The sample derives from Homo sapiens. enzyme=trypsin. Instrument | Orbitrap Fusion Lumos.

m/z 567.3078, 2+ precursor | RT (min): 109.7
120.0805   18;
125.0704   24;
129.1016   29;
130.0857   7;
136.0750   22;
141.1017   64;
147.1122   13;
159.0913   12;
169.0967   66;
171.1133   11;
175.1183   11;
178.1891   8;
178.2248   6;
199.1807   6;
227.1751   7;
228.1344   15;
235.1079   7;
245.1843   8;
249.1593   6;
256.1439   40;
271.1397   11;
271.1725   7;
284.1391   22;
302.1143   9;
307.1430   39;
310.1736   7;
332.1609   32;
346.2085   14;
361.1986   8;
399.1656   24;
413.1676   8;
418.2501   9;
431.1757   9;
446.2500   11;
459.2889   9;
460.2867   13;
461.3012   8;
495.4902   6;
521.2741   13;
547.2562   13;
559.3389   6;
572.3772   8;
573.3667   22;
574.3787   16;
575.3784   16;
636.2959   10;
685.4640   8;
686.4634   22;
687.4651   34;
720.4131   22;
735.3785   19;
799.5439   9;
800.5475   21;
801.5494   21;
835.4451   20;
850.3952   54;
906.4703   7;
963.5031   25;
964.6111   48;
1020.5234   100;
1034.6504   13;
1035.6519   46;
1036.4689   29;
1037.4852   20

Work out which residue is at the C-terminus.
Arginine (R).

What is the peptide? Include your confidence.
IGGADFLVWR (99%)

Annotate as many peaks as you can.
y1 at 175.1183 | y2 at 361.1986 | y5 at 720.4131 | y6 at 835.4451 | y7 at 906.4703 | y8 at 963.5031 | y9 at 1020.5234 | b2 at 171.1133 | b3 at 228.1344 | imm. F at 120.0805 | imm. W at 159.0913

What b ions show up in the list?
b2 and b3.

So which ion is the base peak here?
Assignment for m/z 1020.5234: y9, i.e. the last 9 residues (GGADFLVWR), charge 1+.